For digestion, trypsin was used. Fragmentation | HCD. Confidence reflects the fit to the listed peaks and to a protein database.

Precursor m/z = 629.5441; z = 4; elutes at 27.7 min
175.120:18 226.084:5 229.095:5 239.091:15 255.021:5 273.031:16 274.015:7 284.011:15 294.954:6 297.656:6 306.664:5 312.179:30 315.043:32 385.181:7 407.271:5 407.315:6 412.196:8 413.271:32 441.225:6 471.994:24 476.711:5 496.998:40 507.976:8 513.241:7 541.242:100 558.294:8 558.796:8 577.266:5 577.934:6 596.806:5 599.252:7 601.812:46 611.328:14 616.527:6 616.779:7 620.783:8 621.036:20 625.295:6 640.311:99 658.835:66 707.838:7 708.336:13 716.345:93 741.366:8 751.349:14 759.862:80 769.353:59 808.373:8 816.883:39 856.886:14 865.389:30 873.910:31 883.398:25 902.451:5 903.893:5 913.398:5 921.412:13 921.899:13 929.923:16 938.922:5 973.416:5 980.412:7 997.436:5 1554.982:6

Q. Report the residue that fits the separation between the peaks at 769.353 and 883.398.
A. The gap amounts to 114.045; the matching residue is asparagine (N) at residue mass 114.043.

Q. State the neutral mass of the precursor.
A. Result 2514.147 Da; calc: (m/z − 1.00728) × 4.

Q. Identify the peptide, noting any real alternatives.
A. (pyro)-QRSGEVENNSDNSGRYQGLEHR
ID confidence: 0.99
Competing matches: none in contention

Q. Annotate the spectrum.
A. 175.120 = y1; 229.095 = internal-NN; 297.656 = y5-NH3 2+; 312.179 = y2; 385.181 = b7 2+; 412.196 = b4; 441.225 = y3; 541.242 = b5; 558.294 = y9 2+; 558.796 = y9 2+ iso1; 601.812 = y10 2+; 611.328 = y5; 625.295 = precursor-NH3 4+; 640.311 = b6; 658.835 = y11 2+; 707.838 = y12-NH3 2+; 716.345 = y12 2+; 751.349 = b7-H2O; 759.862 = y13 2+; 769.353 = b7; 808.373 = y14-NH3 2+; 816.883 = y14 2+; 865.389 = b8-H2O; 873.910 = y15 2+; 883.398 = b8; 902.451 = y7; 929.923 = y16-NH3 2+; 980.412 = b9-NH3; 997.436 = b9

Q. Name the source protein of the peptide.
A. Tumor necrosis factor receptor superfamily member 13B (TNFRSF13B, O14836), residues 121 to 142.

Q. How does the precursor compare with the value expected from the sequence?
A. A theoretical m/z of 629.5381 puts the error at +9.6 ppm.

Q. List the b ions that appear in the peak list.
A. b4, b5, b6, b7, b8 and b9.

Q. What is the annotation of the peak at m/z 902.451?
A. That peak, m/z 902.451, is y7: the last 7 residues (YQGLEHR), charge 1+.